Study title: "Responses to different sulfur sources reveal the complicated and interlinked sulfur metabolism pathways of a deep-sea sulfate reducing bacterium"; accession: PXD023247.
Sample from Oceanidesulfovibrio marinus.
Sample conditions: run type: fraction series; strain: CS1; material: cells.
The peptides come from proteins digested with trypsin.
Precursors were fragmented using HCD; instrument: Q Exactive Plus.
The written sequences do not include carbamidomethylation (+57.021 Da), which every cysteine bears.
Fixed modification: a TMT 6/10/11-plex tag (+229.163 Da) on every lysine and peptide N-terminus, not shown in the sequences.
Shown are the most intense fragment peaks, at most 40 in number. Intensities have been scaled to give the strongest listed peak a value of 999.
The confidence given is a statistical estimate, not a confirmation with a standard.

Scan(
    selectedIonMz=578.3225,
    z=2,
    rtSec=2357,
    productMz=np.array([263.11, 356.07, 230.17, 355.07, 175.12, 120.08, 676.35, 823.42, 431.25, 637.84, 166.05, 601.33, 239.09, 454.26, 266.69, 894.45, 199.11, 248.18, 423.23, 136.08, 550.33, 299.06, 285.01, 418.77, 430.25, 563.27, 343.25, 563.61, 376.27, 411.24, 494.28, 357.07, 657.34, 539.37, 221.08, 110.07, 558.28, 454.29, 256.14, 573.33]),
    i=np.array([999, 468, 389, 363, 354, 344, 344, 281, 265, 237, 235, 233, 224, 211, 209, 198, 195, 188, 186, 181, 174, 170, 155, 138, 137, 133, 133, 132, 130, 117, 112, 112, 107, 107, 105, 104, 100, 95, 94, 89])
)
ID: ALGFDTFR, 0.90
Mods: only the fixed ones; Calculated mass: 1154.6287 Da; Error: +1.5 ppm; Intensity explained: 15%; Cleavages seen: 2 of 7; Taxon: Oceanidesulfovibrio marinus; Residues the ladder does not order: A1-D5, T6-F7
Assignments:
230.17 whole tag
175.12 y1
120.08 imm F
423.23 y3